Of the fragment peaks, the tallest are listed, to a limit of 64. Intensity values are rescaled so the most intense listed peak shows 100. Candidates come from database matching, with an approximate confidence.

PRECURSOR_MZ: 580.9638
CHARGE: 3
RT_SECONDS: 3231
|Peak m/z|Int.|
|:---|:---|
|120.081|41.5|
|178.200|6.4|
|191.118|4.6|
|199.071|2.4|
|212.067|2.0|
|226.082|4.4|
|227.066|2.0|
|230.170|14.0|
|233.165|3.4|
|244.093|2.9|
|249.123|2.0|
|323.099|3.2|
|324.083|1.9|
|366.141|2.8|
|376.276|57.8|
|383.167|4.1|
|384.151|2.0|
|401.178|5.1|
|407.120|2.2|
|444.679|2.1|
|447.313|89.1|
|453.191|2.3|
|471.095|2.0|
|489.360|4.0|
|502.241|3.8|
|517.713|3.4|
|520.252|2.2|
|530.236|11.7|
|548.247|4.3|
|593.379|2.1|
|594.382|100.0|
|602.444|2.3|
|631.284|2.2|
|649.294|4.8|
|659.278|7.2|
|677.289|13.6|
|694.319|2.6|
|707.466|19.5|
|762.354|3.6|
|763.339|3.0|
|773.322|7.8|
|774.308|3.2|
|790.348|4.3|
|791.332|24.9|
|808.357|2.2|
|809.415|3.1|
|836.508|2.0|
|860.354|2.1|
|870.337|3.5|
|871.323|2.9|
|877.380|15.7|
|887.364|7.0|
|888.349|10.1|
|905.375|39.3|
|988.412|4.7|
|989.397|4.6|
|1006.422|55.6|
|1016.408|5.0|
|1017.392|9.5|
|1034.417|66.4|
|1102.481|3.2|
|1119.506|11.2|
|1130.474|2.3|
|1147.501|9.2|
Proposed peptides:
* EDRFENNELFAK(tmt) (99%)
PTMs: a TMT 6/10/11-plex tag on K12; Elemental formula: C74[13C]4H118N19[15N]O25; Explained intensity: 89%; Bonds covered: 9 of 11; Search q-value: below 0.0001; Protein match: Protein diaphanous homolog 1 (Diaph1, O08808); Position in protein: 786-797; Neutral mass: 1739.870 Da; Residues whose order the peaks leave open: E1-R3
Marked peaks:
imm F: 120.081
internal EN-H2O: 226.082
b2-H2O: 227.066
cleaved tag: 230.170
internal EN: 244.093
y1: 376.276
b3-H2O: 383.167
b3-NH3: 384.151
b3: 401.178
b7-NH3²⁺: 444.679
y2: 447.313
b7²⁺: 453.191
b8²⁺: 517.713
a4: 520.252
b4-H2O: 530.236
b4: 548.247
y3: 594.382
a5: 649.294
b5-H2O: 659.278
b5: 677.289
y4: 707.466
a6: 763.339
b6-H2O: 773.322
b6-NH3: 774.308
b6: 791.332
y5: 836.508
a7: 877.380
b7-H2O: 887.364
b7-NH3: 888.349
b7: 905.375
a8: 1006.422
b8-H2O: 1016.408
b8-NH3: 1017.392
b8: 1034.417
a9: 1119.506
b9-NH3: 1130.474
b9: 1147.501

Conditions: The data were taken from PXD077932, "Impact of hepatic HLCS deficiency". Material from Mus musculus was analysed. Sample conditions: run type: fraction series; material: liver; genotype: Hlcs floxed; time: 24 h fasted; tmt mix: eGFP-injected control and iCre-injected Hlcs liver knockout; fraction: 22. The protease used was trypsin. MS/MS on Orbitrap Fusion Lumos, fragmentation by HCD.